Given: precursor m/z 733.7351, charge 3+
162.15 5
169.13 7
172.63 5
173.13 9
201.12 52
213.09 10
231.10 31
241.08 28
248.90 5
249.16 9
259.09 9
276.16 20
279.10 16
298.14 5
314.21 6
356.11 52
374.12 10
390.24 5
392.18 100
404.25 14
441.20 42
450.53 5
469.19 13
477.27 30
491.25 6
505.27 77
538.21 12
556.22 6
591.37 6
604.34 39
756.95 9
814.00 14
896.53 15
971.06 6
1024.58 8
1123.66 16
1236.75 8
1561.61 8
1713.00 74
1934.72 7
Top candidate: EEDISILYIVQHELLKEK (99%)
Elemental formula: C100H163N23O32; Error: +0.0 ppm; Protein: DNA-directed RNA polymerase subunit Rpo11 (rpoL, A0A060HNF8); Protein's organism: Nitrososphaera viennensis
Annotation:
a2	231.10
b2-H2O	241.08
b2	259.09
y2	276.16
ISI internal	314.21
b3-H2O	356.11
b3	374.12
ILY internal	390.24
y3	404.25
b4-H2O	469.19
SILY internal	477.27
b5-H2O	556.22
y12²⁺	756.95
y7	896.53
y16²⁺	971.06
y8	1024.58
y9	1123.66
y10	1236.75
y14	1713.00

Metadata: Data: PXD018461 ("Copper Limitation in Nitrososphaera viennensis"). The sample is from Nitrososphaera viennensis EN76. Biomass filtered, bead-beating lysis, TRIzol protein extraction, methanol/acetone wash, in-solution Lys-C/trypsin digestion, desalting; 0.5 µg peptides on EASY-Spray C18, label-free DDA HCD on Q Exactive Plus. Conditions of this sample: strain: EN76; material: cells; treatment: copper limitation (TETA chelator); time: 13 days; extract: TRIzol protein extract. Proteins were cut into peptides with trypsin. MS instrument: Q Exactive Plus. Note that fragments of known charge are reported as if singly charged.